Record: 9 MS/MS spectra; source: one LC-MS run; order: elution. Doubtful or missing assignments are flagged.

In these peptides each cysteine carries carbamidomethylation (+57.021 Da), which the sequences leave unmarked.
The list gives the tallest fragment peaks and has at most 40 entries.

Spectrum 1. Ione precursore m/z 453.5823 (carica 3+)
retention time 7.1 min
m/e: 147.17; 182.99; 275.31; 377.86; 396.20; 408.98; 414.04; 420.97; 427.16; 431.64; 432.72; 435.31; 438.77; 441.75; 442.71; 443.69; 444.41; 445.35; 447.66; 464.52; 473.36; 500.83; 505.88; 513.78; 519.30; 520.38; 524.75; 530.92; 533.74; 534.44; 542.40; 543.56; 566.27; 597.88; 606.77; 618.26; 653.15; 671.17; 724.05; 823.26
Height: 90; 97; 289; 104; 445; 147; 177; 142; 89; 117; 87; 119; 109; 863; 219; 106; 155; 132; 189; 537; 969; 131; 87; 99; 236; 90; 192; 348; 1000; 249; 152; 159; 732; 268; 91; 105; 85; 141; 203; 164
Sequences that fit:
#1 QVADQKAVEDKK - confident
Protein match: Peptidoglycan hydrolase CwlO-like protein (C8U37_10364, A0A2T5IPG4)
Organism: Trichococcus patagoniensis
Matched peaks:
y1+ 147.17
y2+ 275.31
y4+ 519.30
y5+ 618.26
y8++ 473.36
y9++ 530.92
y10++ 566.27
b5+ 542.40
b8++ 420.97
y8-H2O++ 464.52
b4-H2O+ 396.20
b10-H2O++ 533.74
b11-H2O++ 597.88
precursor-H2O+++ 447.66
y4+ 13C 520.38

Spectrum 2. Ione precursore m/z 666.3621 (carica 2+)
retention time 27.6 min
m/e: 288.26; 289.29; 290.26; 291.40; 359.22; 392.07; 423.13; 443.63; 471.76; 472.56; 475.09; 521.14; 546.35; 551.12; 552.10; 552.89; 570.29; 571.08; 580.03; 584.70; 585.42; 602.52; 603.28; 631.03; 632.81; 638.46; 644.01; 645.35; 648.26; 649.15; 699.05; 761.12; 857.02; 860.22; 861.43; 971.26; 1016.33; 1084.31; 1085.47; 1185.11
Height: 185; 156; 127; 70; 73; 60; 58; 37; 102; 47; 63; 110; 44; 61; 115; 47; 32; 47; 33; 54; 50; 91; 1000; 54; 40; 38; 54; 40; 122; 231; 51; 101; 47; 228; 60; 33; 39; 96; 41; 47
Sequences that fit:
#1 DISGVVQSANLTK - confident
Protein match: DNA translocase FtsK (C8U37_10727, A0A2T5ILK2)
Organism: Trichococcus patagoniensis
Matched peaks:
y4+ 475.09
y7+ 761.12
y8+ 860.22
y10+ 1016.33
y11++ 552.10
b6+ 571.08
b7+ 699.05
b10+ 971.26
b11+ 1084.31

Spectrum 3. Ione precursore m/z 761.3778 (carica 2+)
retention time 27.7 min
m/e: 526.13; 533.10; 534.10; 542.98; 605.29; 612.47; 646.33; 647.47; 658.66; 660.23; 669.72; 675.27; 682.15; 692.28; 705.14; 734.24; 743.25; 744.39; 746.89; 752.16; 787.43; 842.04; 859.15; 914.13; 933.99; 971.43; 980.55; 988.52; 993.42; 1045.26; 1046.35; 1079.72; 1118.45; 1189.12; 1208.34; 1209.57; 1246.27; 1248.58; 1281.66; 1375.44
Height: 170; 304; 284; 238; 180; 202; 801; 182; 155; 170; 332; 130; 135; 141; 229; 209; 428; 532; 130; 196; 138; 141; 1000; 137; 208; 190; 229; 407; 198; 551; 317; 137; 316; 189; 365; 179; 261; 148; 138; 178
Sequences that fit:
#1 LAEYGENVLEAGEK - confident
Protein match: P-type Ca(2+) transporter (C8U37_10563, A0A2T5IMW7)
Organism: Trichococcus patagoniensis
Matched peaks:
y5+ 533.10
y6+ 646.33
y8+ 859.15
y9+ 988.52
y10+ 1045.26
y11+ 1208.34
y12++ 669.72
b10+ 1118.45
b12+ 1246.27
b13+ 1375.44
b9-H2O+ or y9-NH3+ 971.43
precursor-H2O++ 752.16
y6+ 13C 647.47
y10+ 13C 1046.35

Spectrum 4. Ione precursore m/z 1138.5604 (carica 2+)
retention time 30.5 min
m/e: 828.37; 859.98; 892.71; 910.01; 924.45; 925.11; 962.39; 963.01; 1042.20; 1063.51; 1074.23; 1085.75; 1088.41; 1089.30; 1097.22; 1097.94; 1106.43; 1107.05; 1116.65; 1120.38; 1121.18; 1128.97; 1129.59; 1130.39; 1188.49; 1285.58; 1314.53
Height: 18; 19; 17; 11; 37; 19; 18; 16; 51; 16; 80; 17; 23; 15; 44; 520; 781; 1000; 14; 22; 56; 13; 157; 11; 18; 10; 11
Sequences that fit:
#1 EGLEEM[Oxidation]LRNPENYPQATIR - probable
Protein match: Formate acetyltransferase (C8U37_10680, A0A2T5IM95)
Organism: Trichococcus patagoniensis
Matched peaks:
y15++ 924.45
y18++ 1074.23
b9+ 1088.41
precursor-H2O++ 1129.59
b9+ 13C 1089.30

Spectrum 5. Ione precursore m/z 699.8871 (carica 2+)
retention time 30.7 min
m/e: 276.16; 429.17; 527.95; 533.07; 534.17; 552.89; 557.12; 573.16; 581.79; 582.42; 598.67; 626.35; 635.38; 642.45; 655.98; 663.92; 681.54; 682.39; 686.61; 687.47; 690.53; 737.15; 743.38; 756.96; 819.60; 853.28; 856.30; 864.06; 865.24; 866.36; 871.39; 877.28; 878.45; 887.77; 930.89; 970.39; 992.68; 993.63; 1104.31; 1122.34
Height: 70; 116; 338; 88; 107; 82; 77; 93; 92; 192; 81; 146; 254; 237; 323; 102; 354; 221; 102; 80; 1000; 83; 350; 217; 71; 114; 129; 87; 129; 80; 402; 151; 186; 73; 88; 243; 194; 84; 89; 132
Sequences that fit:
#1 SDLLVQTPEQLR - probable
Protein match: NADPH-dependent 2,4-dienoyl-CoA reductase/sulfur reductase-like enzyme (C8U37_10398, A0A2T5IPG5)
Organism: Trichococcus patagoniensis
Matched peaks:
y5+ 642.45
y6+ 743.38
y7+ 871.39
y8+ 970.39
y10++ 598.67
b4+ 429.17
b5+ 527.95
y7-H2O+ 853.28
b6+ or y11++ 655.98
precursor-H2O++ 690.53

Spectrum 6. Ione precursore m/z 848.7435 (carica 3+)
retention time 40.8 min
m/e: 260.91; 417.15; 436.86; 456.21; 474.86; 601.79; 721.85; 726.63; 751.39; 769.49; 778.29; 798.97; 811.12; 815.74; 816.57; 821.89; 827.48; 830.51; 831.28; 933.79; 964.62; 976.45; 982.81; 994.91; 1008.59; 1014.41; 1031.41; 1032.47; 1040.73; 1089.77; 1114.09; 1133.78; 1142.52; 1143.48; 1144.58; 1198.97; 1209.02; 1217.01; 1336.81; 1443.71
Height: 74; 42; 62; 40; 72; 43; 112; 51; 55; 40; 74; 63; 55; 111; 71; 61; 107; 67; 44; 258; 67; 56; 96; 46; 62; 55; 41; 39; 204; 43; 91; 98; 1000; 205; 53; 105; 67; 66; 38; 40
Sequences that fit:
#1 LM[Oxidation]GFDVFYLTGSDEHGQKIENK - probable
Protein match: Methionine--tRNA ligase (metG, A0A2T5IPC9)
Organism: Trichococcus patagoniensis
Matched peaks:
y13++ 721.85
y14++ 778.29
y16++ 933.79
y17++ 982.81
y18++ 1040.73
y19++ 1114.09
y21+++ 811.12
y18-H2O++ 1031.41
y20++ or b20++ 1142.52

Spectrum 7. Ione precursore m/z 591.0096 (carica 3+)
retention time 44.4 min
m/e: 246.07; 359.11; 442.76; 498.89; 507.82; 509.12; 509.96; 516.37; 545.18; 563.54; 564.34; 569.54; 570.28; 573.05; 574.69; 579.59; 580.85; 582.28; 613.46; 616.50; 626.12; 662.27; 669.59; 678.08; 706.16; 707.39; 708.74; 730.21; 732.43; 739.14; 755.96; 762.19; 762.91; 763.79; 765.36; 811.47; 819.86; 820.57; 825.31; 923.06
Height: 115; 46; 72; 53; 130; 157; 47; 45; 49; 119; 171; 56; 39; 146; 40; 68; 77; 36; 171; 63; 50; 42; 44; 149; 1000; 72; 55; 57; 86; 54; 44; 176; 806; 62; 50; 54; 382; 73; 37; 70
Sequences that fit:
#1 ELLALAGLSLKDVGTDR - probable
Protein match: S1 motif domain-containing protein (C8U37_10567, A0A2T5IMY0)
Organism: Trichococcus patagoniensis
Matched peaks:
y6+ 662.27
y11++ 580.85
y12++ 616.50
b15-H2O++ 732.43

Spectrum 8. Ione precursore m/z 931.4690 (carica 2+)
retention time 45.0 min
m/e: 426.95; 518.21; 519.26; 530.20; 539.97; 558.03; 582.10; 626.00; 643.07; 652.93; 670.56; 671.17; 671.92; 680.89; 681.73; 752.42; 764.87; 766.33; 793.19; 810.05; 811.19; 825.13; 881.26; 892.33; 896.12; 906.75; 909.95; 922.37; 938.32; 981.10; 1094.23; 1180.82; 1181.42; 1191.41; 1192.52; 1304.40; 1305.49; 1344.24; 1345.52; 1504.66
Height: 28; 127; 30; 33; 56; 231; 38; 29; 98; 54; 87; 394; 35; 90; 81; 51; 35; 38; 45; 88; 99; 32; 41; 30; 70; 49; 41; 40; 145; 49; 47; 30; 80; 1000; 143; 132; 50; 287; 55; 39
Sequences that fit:
#1 KLAEDIVM[Oxidation]HFEEKEK - possible
#2 [Acetyl]-EEKELQM[Oxidation]LIDLTDAR - unlikely
More than one peptide fits the precursor and some of the fragments.
Matched peaks (best match):
y13++ 811.19
b6+ 670.56
y12-H2O++ 766.33
b7-NH3+ 752.42
b9-H2O++ 518.21
precursor-H2O++ 922.37

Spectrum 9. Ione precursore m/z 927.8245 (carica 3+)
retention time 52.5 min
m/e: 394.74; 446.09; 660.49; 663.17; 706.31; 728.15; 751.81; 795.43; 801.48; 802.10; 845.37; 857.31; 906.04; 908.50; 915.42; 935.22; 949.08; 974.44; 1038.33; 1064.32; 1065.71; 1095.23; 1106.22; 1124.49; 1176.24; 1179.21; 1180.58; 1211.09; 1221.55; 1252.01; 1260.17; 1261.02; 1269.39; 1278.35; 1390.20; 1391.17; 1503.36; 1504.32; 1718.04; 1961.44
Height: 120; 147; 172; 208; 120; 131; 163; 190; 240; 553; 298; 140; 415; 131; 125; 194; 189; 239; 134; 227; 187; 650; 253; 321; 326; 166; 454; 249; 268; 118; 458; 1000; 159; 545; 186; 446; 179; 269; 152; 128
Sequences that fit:
#1 YPLADYALTPDVAIVDPQFVYSVPK - possible
Matched peaks:
y9+ 1064.32
y10+ 1179.21
y11+ 1278.35
y23++ 1261.02
b12++ 660.49
b13+ 1390.20
b14+ 1503.36
b15++ 802.10
b20++ 1095.23
b21++ 1176.24
b23++ 1269.39
y23-H2O++ 1252.01
b22-H2O++ 1211.09

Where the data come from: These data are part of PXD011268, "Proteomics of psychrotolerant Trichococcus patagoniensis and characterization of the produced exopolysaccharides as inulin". The analysed material came from Trichococcus patagoniensis. Recorded for this sample: strain: DSM 18806T; material: cells; treatment: growth at 30 °C; extract: French press lysate, in-gel tryptic digest; fraction: gel slice a. enzyme=trypsin. The instrument was LTQ Orbitrap, and the fragmentation method was CID. Fragment tolerance: 0.5 m/z.